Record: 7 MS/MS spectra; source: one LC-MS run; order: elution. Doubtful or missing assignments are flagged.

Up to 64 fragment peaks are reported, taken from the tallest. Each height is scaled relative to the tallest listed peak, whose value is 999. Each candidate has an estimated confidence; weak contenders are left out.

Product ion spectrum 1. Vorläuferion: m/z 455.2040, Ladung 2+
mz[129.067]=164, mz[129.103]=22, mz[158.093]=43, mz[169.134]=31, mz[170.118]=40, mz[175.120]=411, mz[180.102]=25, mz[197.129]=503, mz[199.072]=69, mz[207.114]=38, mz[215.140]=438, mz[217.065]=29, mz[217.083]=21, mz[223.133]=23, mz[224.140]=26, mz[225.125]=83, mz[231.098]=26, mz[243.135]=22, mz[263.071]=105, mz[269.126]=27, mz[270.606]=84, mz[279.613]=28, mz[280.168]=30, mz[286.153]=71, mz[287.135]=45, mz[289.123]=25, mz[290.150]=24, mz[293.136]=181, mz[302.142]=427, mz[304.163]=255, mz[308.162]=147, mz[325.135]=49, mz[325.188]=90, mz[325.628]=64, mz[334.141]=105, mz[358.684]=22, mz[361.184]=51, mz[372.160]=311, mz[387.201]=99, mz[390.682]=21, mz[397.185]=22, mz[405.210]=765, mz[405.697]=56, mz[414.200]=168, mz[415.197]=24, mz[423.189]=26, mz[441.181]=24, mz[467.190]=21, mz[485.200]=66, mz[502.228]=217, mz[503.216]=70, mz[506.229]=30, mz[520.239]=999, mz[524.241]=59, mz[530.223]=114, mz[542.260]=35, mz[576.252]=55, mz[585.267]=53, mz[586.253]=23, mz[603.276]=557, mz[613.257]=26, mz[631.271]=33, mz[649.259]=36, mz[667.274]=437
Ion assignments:
y1-NH3+: 158.093
y1+: 175.120
int DT-H2O: 199.072
a2+: 215.140
int DT: 217.083
b2-H2O+: 225.125
int TE: 231.098
b2+: 243.135
int M(+15.99)D: 263.071
y2-H2O+: 286.153
y2-NH3+: 287.135
y5-CH4SO++: 302.142
y2+: 304.163
y5-H2O++: 325.135
y5-NH3++: 325.628
y5++: 334.141
y6-CH4SO++: 358.684
b3-H2O+: 372.160
y3-H2O+: 387.201
y6++: 390.682
y3+: 405.210
y4-H2O+: 502.228
y4-NH3+: 503.216
y4+: 520.239
y5-CH4SO+: 603.276
y5-H2O+: 649.259
y5+: 667.274
Suggested sequence: EIM(+15.99)DTER
Probability: 99%
Modifications: oxidation on M3
Bonds covered: 6 of 6
Source protein: Spermatogenesis-associated protein 13 (SPATA13, Q96N96)
Location: 247-253

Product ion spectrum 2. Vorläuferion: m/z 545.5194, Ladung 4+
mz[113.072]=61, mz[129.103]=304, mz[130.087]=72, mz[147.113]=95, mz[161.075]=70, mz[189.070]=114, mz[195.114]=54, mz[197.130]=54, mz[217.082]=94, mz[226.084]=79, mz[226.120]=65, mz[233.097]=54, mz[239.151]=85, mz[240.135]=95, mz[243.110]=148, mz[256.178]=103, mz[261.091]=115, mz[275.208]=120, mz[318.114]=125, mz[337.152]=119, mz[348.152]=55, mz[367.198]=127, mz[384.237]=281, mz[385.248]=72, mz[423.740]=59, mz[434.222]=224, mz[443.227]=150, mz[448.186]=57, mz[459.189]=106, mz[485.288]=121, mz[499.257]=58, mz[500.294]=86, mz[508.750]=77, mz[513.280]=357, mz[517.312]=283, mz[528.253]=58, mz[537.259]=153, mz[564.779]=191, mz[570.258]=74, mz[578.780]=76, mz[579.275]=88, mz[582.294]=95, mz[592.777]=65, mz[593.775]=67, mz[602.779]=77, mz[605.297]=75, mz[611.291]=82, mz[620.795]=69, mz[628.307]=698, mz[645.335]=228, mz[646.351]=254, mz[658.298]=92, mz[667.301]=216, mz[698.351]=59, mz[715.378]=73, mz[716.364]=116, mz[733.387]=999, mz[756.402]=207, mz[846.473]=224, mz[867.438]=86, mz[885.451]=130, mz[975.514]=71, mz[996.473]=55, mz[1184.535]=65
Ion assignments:
y1-H2O+: 129.103
y1-NH3+: 130.087
y1+: 147.113
int MG-CO: 161.075
int MG: 189.070
int SE: 217.082
int EM-CO: 233.097
b2-NH3+: 239.151
int NQ: 243.110
b2+: 256.178
int EM: 261.091
y2+: 275.208
int EMG: 318.114
y6++: 367.198
b3+: 384.237
y7++: 423.740
b7-H2O++: 434.222
b7++: 443.227
int SENQ: 459.189
a4+: 485.288
b8++: 508.750
b4+: 513.280
y4+: 517.312
b9-H2O++: 528.253
b9++: 537.259
y10++: 582.294
b10-H2O++: 593.775
b10++: 602.779
b5+: 628.307
y5+: 646.351
b11-H2O++: 658.298
b11++: 667.301
y6-H2O+: 715.378
y6-NH3+: 716.364
y6+: 733.387
b6+: 756.402
y7+: 846.473
b7-H2O+: 867.438
b7+: 885.451
y8+: 975.514
Suggested sequence: RVQEDKEMGMEISENQKK
Probability: 99%
Modifications: none
Bonds covered: 15 of 17
Source protein: Spermatogenesis-associated protein 13 (SPATA13, Q96N96)
Location: 562-579

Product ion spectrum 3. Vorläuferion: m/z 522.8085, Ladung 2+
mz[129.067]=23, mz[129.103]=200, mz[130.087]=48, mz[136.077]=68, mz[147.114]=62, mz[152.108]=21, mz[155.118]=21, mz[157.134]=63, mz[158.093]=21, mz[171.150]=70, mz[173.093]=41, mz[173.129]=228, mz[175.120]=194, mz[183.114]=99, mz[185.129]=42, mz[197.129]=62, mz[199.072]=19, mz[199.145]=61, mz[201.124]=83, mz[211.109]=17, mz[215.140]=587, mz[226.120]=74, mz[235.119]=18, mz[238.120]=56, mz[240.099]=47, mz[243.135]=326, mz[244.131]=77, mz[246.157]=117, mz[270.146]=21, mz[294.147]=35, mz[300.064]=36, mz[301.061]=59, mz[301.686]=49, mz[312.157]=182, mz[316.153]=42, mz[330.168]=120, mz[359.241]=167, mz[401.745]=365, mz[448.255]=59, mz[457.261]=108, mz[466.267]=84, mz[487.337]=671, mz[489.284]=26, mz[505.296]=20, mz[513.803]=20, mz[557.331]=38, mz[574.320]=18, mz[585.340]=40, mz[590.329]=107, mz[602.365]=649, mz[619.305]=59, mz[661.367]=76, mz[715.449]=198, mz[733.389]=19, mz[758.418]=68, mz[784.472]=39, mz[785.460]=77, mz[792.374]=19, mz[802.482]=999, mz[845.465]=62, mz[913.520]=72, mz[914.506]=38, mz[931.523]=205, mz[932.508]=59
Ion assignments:
int IA-CO: 157.134
y1-NH3+: 158.093
int SI-CO: 173.129
y1+: 175.120
int SI-H2O: 183.114
int IA: 185.129
int SI: 201.124
a2+: 215.140
b2+: 243.135
int DK: 244.131
y2+: 246.157
y5++: 301.686
b3-H2O+: 312.157
int SID: 316.153
b3+: 330.168
y3+: 359.241
y7++: 401.745
y8-H2O++: 457.261
y8++: 466.267
y4+: 487.337
prec-H2O++: 513.803
y5-NH3+: 585.340
y5+: 602.365
y6+: 715.449
y7-H2O+: 784.472
y7-NH3+: 785.460
y7+: 802.482
y8-H2O+: 913.520
y8-NH3+: 914.506
y8+: 931.523
Suggested sequence: LESIDKIAR
Probability: 99%
Modifications: none
Bonds covered: 8 of 8
Source protein: Spermatogenesis-associated protein 13 (SPATA13, Q96N96)
Location: 428-436

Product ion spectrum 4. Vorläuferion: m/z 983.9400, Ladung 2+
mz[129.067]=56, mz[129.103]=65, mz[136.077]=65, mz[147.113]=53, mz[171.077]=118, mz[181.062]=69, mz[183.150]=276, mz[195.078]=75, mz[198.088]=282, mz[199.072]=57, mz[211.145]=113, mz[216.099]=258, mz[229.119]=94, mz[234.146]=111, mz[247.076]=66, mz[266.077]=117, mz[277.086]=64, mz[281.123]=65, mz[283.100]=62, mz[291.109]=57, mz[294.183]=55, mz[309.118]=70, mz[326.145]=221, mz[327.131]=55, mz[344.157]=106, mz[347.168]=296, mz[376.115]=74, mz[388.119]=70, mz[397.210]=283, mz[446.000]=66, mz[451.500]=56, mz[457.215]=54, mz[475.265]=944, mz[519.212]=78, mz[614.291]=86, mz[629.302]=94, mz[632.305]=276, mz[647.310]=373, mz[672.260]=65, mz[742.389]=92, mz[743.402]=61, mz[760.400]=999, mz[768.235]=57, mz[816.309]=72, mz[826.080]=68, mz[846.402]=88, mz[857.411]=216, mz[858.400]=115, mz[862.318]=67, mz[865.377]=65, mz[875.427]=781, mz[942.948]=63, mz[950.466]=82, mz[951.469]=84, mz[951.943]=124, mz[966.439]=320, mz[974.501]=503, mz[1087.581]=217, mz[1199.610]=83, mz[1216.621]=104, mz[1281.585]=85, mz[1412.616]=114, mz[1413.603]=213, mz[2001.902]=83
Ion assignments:
y1-H2O+: 129.103
y1+: 147.113
b2+: 229.119
int DM: 247.076
int EM(+15.99): 277.086
y4+: 475.265
int EM(+15.99)EL: 519.212
y6-H2O+: 629.302
y6+: 647.310
y7-H2O+: 742.389
y7+: 760.400
b7-CH4SO+: 816.309
y8-H2O+: 857.411
y8-NH3+: 858.400
y8+: 875.427
prec-CH4SO++: 951.943
y9+: 974.501
y10+: 1087.581
y11+: 1216.621
Suggested sequence: LDMDEM(+15.99)ELVDLGDGRDK
Probability: 60%
Also possible: LDM(+15.99)DEMELVDLGDGRDK (35%)
The peaks do not settle the modification site.
Source protein: Spermatogenesis-associated protein 13 (SPATA13, Q96N96)
Location: 502-518

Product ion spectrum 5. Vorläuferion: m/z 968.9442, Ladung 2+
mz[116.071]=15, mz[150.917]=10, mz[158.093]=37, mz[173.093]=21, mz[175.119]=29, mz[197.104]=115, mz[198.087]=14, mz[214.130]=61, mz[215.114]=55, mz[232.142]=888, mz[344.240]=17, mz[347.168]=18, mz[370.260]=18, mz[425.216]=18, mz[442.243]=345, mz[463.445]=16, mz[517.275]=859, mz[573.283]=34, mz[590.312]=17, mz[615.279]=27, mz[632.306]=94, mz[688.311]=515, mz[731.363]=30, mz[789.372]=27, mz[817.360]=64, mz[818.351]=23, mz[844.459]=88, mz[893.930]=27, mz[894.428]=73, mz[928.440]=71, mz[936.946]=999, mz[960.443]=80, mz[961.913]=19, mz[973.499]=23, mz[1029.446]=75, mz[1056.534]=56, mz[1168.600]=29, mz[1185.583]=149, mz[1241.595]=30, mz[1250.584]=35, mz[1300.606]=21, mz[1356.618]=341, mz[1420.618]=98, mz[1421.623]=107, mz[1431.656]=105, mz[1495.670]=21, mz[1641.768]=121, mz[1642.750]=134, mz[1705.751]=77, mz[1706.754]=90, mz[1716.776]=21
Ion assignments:
y1-NH3+: 158.093
y1+: 175.119
b2-NH3+: 197.104
b2+: 214.130
y2-NH3+: 215.114
y2+: 232.142
y3+: 347.168
b4-NH3+: 425.216
b4+: 442.243
y5+: 517.275
b5+: 573.283
y6-NH3+: 615.279
y6+: 632.306
b6+: 688.311
y7+: 731.363
b7+: 817.360
y8+: 844.459
prec-CH4SO++: 936.946
prec-NH3++: 960.443
y9+: 973.499
y10-CH4SO+: 1056.534
y11-CH4SO+: 1185.583
b11-CH4SO+: 1241.595
y12-CH4SO+: 1300.606
b12-CH4SO+: 1356.618
b12+: 1420.618
b12+ iso1: 1421.623
y13-CH4SO+: 1431.656
b15+: 1705.751
y15-NH3+: 1706.754
Suggested sequence: GRLDMDEM(+15.99)ELVDLGDGR
Probability: 99%
Modifications: oxidation on M8
Bonds covered: 13 of 16
Source protein: Spermatogenesis-associated protein 13 (SPATA13, Q96N96)
Location: 500-516

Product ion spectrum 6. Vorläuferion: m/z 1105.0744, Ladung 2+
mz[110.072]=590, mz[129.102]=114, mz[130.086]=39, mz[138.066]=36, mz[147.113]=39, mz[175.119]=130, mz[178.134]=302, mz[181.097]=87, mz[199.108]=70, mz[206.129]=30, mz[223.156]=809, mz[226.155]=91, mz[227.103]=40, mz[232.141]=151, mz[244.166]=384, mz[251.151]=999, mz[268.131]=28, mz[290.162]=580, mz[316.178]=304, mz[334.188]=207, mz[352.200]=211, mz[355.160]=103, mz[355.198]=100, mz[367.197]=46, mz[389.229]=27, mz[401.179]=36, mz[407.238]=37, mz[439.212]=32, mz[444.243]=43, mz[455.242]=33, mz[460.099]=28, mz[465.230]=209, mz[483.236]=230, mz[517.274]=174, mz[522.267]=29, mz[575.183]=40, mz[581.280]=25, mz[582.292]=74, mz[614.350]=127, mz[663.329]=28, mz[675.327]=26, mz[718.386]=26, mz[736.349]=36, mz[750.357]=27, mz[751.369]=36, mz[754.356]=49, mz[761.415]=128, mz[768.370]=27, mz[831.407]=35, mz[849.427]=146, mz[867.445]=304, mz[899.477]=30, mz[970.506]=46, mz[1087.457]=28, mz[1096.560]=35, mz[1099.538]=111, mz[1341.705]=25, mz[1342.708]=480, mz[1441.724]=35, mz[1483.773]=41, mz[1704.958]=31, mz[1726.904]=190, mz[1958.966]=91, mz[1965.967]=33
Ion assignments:
H immonium: 110.072
y1-H2O+: 129.102
y1-NH3+: 130.086
y1+: 147.113
int PT-H2O: 181.097
int PT: 199.108
a2+: 223.156
y2-H2O+: 226.155
int PQ(+0.98): 227.103
y2+: 244.166
b2+: 251.151
b3-H2O+: 334.188
b3+: 352.200
int PQ(+0.98)Q: 355.160
y3-H2O+: 355.198
y4+: 444.243
a4+: 455.242
b4-H2O+: 465.230
b4+: 483.236
int PQ(+0.98)QQV: 582.292
y6+: 614.350
b6-H2O+: 663.329
b12++: 675.327
b7-H2O+: 750.357
y7+: 761.415
b7+: 768.370
b8-H2O+: 849.427
b8+: 867.445
prec-NH3++: 1096.560
y12+: 1342.708
y16+: 1726.904
y18+: 1958.966
b18+: 1965.967
Suggested sequence: HITMPTSVPQ(+0.98)QQVFGLAEPK
Probability: 35%
Also possible: HITMPTSVPQQQ(+0.98)VFGLAEPK (35%); HITMPTSVPQQ(+0.98)QVFGLAEPK (30%)
The peaks do not settle the modification site.
Source protein: Spermatogenesis-associated protein 13 (SPATA13, Q96N96)
Location: 615-634

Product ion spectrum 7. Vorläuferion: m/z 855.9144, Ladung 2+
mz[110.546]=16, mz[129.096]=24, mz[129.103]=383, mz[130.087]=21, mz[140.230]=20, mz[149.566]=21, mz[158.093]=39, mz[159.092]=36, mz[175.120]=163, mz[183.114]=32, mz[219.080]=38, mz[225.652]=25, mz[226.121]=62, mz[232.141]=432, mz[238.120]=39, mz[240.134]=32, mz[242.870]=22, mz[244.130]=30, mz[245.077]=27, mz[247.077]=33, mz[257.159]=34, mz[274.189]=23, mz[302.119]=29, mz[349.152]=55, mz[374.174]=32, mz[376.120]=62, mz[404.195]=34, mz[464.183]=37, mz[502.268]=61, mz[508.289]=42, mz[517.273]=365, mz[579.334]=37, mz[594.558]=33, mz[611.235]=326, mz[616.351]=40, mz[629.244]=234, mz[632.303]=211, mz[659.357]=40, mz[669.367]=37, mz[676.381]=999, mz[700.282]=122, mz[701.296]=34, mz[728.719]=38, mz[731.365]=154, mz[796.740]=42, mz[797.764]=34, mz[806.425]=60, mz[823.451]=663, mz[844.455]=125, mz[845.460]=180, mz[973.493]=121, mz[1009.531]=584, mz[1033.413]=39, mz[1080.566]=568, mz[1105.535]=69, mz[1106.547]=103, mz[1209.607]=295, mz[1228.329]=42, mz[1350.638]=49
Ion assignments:
y1-NH3+: 158.093
W immonium: 159.092
y1+: 175.120
int DK: 244.130
int ED: 245.077
y2-NH3+: 257.159
y2+: 274.189
int PASFV: 502.268
y4+: 508.289
y5+: 579.334
y6-NH3+: 659.357
y6+: 676.381
y7-NH3+: 806.425
y7+: 823.451
y8+: 1009.531
y9+: 1080.566
y10+: 1209.607
Suggested sequence: (+42.01)-SEDKEAWFPASFVR
Probability: 99%
Modifications: acetylation on the N-terminus
Bonds covered: 9 of 13
Source protein: Spermatogenesis-associated protein 13 (SPATA13, Q96N96)
Location: 189-202
Apparently also in the isolation window: LDMDEMELVDLGDGR/2 at m/z 854.39, with y2+ 232.141, y5+ 517.273, y6+ 632.303, y8+ 844.455, y9+ 973.493

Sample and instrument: The sample is from Homo sapiens. The proteins were cleaved with trypsin. Peptide fragmentation: HCD.